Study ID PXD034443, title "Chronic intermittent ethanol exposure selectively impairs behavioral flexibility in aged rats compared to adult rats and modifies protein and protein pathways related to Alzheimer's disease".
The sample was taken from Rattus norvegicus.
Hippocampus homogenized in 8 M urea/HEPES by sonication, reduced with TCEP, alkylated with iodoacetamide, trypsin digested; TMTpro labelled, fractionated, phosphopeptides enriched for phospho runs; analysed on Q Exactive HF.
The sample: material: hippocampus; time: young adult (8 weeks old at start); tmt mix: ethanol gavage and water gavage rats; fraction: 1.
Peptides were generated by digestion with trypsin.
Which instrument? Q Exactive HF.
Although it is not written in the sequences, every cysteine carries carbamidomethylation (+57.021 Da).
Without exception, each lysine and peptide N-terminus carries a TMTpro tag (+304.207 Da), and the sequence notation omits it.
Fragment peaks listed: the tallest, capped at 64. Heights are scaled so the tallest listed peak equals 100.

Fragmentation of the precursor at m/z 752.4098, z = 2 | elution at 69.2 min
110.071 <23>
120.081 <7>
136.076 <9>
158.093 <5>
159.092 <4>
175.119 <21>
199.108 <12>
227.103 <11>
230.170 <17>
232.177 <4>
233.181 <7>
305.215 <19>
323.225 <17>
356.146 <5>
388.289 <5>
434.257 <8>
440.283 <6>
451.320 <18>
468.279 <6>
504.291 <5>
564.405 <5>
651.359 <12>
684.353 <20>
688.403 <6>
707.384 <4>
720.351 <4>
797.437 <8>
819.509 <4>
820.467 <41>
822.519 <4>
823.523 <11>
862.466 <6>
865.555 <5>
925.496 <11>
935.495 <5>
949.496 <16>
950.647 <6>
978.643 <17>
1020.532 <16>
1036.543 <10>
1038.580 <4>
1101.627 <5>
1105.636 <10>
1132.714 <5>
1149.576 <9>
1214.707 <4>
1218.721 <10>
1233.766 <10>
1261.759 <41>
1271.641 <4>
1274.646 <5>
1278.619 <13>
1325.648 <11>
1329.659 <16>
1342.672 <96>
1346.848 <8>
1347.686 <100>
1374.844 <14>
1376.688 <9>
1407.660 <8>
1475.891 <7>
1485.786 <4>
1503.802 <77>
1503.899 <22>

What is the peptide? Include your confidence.
YTDIQLQYR (0.99)

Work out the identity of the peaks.
y_1 175.119, y_5 707.384, y_6 820.467, y_7 935.495, y_8 1036.543, b_1 468.279, b_3 684.353, b_4 797.437, b_5 925.496, b_6 1038.580, y_1-NH3 158.093, a_1 440.283, Imm-Y 136.076, cleaved tag 305.215

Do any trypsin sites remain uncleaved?
Zero missed sites.